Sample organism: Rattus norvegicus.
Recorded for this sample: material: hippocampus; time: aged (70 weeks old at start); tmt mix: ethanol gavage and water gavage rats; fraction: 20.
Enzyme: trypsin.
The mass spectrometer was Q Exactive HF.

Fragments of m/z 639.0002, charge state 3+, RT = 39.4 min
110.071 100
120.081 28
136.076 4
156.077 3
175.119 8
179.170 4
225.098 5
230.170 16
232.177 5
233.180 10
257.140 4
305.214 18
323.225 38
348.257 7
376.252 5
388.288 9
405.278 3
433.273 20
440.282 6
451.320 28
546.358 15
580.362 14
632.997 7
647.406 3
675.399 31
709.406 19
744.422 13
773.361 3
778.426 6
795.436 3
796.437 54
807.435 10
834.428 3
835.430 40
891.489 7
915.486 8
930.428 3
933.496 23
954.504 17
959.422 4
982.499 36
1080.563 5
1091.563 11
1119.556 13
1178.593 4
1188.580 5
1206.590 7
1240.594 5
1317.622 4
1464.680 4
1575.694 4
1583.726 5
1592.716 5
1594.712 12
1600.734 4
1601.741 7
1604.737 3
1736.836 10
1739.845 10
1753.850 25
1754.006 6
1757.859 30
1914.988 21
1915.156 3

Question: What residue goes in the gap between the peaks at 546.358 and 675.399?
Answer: A residue mass of 129.043, that of glutamate (E), matches the observed gap of 129.041.

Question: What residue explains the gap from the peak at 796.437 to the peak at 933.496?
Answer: Taking the difference yields 137.059, in agreement with histidine (H), residue mass 137.059.

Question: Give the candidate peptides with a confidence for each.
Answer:
  [TMTpro]-QLEC[Carbamidomethyl]FHSEEK[TMTpro] - almost certain

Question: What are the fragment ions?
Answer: y1 at 451.320, y2 at 580.362, y3 at 709.406, y4 at 796.437, y5 at 933.496, y6 at 1080.563, y7 at 1240.594, b1 at 433.273, b2 at 546.358, b3 at 675.399, b4 at 835.430, b5 at 982.499, b6 at 1119.556, b7 at 1206.590, b9 at 1464.680, y4-18 at 778.426, y5-18 at 915.486, b7-18 at 1188.580, b8-18 at 1317.622, a1 at 405.278, a3 at 647.406, a4 at 807.435, a5 at 954.504, a6 at 1091.563, a7 at 1178.593, precursor-18^3 at 632.997, precursor at 1914.988, internal-HS at 225.098, immonium H at 110.071, immonium F at 120.081, cleaved tag at 305.214